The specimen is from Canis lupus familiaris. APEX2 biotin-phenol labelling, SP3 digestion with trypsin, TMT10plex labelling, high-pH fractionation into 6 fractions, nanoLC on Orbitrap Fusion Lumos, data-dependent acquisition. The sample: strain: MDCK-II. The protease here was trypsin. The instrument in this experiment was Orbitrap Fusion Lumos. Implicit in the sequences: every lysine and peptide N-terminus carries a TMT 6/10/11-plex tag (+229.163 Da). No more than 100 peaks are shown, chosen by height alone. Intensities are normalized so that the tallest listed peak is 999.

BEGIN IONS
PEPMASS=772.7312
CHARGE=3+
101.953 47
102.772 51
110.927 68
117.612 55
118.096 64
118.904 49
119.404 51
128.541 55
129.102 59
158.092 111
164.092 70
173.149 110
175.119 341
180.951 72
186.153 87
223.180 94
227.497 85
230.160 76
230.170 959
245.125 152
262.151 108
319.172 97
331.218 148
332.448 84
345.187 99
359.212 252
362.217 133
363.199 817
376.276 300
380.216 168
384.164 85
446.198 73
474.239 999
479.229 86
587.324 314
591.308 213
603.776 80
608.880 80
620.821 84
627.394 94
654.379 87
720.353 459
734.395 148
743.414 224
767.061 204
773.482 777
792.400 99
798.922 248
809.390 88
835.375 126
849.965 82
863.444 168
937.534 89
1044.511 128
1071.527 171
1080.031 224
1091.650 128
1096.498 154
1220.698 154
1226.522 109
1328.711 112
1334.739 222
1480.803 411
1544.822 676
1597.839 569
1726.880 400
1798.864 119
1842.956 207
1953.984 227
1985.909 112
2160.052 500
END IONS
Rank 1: EDIFKENFDELDTSR - very strong
Modified residues: only the fixed ones | Molecular formula: C96[13C]8H160N22[15N]2O35 | Mass error: +1.3 ppm | Share of listed intensity explained: 50% | Order taken from the database: L11-D12
Ion assignments:
175.12 y1
262.15 y2
363.20 y3
591.31 y5
720.35 y6
835.38 y7
1096.50 y9
1842.96 y13
359.21 b1
474.24 b2
587.32 b3
734.40 b4
1091.65 b5
1220.70 b6
1334.74 b7
798.92 b9^2
863.44 b10^2
1953.98 b12
1071.53 b14^2
158.09 y1-NH3
245.13 y2-NH3
345.19 y3-H2O
331.22 a1
767.06 precursor-NH3^3
230.17 cleaved tag